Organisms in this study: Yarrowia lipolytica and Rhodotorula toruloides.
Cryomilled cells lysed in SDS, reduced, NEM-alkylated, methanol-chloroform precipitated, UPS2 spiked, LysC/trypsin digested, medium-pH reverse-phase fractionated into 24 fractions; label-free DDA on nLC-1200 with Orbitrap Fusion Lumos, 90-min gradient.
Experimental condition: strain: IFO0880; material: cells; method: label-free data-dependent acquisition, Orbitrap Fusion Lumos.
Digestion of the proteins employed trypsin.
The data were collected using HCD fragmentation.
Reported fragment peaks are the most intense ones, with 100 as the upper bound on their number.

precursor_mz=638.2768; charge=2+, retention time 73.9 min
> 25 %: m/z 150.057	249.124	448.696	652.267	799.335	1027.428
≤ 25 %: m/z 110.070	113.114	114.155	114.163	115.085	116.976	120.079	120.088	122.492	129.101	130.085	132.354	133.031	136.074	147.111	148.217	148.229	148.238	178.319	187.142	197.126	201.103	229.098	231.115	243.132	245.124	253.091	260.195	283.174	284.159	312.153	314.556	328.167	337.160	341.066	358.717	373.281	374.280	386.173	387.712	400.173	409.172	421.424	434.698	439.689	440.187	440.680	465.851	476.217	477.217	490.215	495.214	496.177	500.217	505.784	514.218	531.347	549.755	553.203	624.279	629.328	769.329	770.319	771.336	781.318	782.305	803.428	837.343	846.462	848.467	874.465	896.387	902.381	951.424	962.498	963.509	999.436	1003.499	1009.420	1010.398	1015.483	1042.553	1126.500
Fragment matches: y(1) at 150.06, y(2) at 249.12, y(4) at 477.22, y(5) at 624.28, b(4) at 496.18, b(5) at 553.20, b(6) at 652.27, b(7) at 799.34, b(7)++ at 400.17, b(8) at 896.39, b(8)++ at 448.70, b(9) at 1027.43, b(9)++ at 514.22, b(10) at 1126.50, y(2)-H2O at 231.12, b(7)-H2O at 781.32, b(7)-NH3 at 782.31, b(8)-H2O++ at 439.69, b(8)-NH3++ at 440.19, b(9)-H2O at 1009.42, b(9)-NH3 at 1010.40, a(7) at 771.34, a(9) at 999.44, internal PM-CO at 201.10, internal PM at 229.10, internal HD at 253.09, internal PMV at 328.17, imm(H) at 110.07, imm(F) at 120.08
Possible peptides: {"NEHDGVFPMVM": 0.99}
Modifications: none
Theoretical neutral mass: 1274.5424 Da
Cleavages seen: 7 of 10
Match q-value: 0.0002
Neutral mass: 1274.539 Da
Peptide ends: one end was not made by the enzyme
Order not fixed by the main ion series: N1-D4